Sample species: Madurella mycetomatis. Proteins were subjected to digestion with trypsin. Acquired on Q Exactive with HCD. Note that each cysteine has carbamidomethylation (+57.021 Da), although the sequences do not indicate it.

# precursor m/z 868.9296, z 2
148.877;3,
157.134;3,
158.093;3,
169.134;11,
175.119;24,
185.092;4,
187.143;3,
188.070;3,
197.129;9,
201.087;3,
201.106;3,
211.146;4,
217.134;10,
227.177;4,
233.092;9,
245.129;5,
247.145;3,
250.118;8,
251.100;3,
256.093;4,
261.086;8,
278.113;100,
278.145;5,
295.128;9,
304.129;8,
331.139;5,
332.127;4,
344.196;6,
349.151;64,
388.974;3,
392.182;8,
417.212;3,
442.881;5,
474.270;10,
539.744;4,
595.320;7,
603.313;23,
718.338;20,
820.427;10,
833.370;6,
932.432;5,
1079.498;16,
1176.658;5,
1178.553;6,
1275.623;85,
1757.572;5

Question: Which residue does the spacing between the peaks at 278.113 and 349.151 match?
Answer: The two peaks differ by 71.038; this matches alanine (A), residue mass 71.037.

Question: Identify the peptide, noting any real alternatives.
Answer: YNAIPVFVDDELADR [very strong]

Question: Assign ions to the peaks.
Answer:
175.119 y1
474.270 y4
603.313 y5
718.338 y6
833.370 y7
932.432 y8
1079.498 y9
1275.623 y11
278.113 b2
349.151 b3
158.093 y1-NH3
261.086 b2-NH3
331.139 b3-H2O
332.127 b3-NH3
250.118 a2
169.134 internal PV-CO
197.129 internal PV
211.146 internal IP
247.145 internal VF
344.196 internal PVF

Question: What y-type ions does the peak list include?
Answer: y1, y4, y5, y6, y7, y8, y9 and y11.

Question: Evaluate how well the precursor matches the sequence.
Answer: The error is +1.7 ppm relative to the theoretical m/z of 868.9281.

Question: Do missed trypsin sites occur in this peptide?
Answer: No missed sites.

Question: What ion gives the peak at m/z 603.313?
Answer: It is y5 at m/z 603.313: the last 5 residues (ELADR), charge 1+.